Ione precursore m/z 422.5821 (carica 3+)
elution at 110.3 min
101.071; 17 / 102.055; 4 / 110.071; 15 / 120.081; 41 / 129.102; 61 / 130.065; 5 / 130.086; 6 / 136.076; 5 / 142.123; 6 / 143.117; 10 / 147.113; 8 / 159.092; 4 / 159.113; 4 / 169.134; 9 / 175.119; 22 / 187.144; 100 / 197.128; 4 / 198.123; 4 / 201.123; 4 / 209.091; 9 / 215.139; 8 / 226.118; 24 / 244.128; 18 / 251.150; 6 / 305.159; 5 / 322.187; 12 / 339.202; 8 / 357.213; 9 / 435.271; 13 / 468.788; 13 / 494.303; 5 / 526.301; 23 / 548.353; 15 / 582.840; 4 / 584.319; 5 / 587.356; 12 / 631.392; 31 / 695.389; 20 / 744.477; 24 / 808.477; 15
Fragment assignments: 175.119 (y1) | 322.187 (y2) | 435.271 (y3) | 548.353 (y4) | 695.389 (y5) | 808.477 (y6) | 468.788 (y7^2) | 526.301 (y8^2) | 582.840 (y9^2) | 215.139 (b2) | 305.159 (y2-NH3) | 631.392 (y5-CH4SO) | 744.477 (y6-CH4SO) | 494.303 (y8-CH4SO^2) | 197.128 (b2-H2O) | 187.144 (a2) | 244.128 (internal DK) | 357.213 (internal LDK) | 120.081 (immonium F)
Sequence: TLDKIM(ox)ILFR (near certain, 99%)
Chemical formula: C58H100N14O15S
Precursor mass error: +2.5 ppm
Intensity explained: 63%
Protein's organism: Homo sapiens
Measured neutral mass: 1264.724 Da

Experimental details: Sampled organism(s): Homo sapiens. Conditions of this sample: strain: primary erythroid progenitor (CFU-E) cells; material: whole cell lysate; clinical group: healthy donor; treatment: unstimulated, growth factor deprived; method: label-free LC-MS/MS, Q Exactive. For digestion, trypsin was used. The technique used to fragment the peptides was HCD.